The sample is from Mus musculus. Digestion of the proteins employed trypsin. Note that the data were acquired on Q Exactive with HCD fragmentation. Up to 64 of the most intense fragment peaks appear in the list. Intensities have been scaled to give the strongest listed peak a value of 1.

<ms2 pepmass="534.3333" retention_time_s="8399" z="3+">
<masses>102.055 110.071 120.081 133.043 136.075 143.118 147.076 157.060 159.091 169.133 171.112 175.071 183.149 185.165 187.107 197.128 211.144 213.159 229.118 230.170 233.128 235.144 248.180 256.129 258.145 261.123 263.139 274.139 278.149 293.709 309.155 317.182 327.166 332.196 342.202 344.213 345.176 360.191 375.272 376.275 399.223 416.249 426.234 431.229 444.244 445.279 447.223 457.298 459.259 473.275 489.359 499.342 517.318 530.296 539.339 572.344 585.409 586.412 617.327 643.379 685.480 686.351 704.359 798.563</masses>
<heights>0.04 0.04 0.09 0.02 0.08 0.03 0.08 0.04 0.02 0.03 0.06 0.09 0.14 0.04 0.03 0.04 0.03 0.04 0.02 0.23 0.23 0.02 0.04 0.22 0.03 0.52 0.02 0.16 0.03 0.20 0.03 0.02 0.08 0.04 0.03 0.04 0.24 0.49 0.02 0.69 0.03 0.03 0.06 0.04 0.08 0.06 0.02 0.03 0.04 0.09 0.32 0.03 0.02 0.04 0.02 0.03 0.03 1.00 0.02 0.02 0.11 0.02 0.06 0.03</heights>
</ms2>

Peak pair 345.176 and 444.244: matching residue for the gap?
Here the gap is 99.068, a match for valine (V) with its residue mass of 99.068.

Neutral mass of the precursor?
M = (m/z − 1.00728) × 3 = 1599.978 Da.

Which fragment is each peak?
y3 = 586.412 | y1 = 376.275 | internal PY = 261.123 | internal VPY = 360.191 | y2 = 489.359 | b4 = 345.176 | whole tag = 230.170 | internal PY-CO = 233.128 | b3-H2O = 256.129 | y3++ = 293.709 | b3 = 274.139 | internal PL-CO = 183.149 | y4 = 685.480 | internal PYVI = 473.275 | b2 = 175.071 | immonium Y = 136.075 | a2 = 147.076 | b5 = 444.244 | b4-H2O = 327.166 | b7 = 704.359 | b5-H2O = 426.234 | internal VA = 171.112 | internal VI-CO = 185.165 | b2-H2O = 157.060 | internal VI = 213.159 | internal AVPY = 431.229 | internal VP = 197.128 | internal VPYV = 459.259 | internal PL = 211.144 | internal VA-CO = 143.118 | y5 = 798.563 | a5 = 416.249 | internal SVA = 258.145 | internal PYVIV = 572.344 | internal SV = 187.107 | internal VP-CO = 169.133 | b7-H2O = 686.351 | internal YV-CO = 235.144 | internal YV = 263.139 | a4 = 317.182

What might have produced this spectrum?
SSVAVPYVIVPLK(tmt) - 0.99

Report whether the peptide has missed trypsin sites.
The peptide contains none.

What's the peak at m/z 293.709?
The ion observed at m/z 293.709 is y3++. It represents the last 3 residues (PLK), charge 2+.

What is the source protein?
Complement C3 (C3, P01027), residues 892 to 904; the same sequence is also encoded elsewhere (other genes: 1).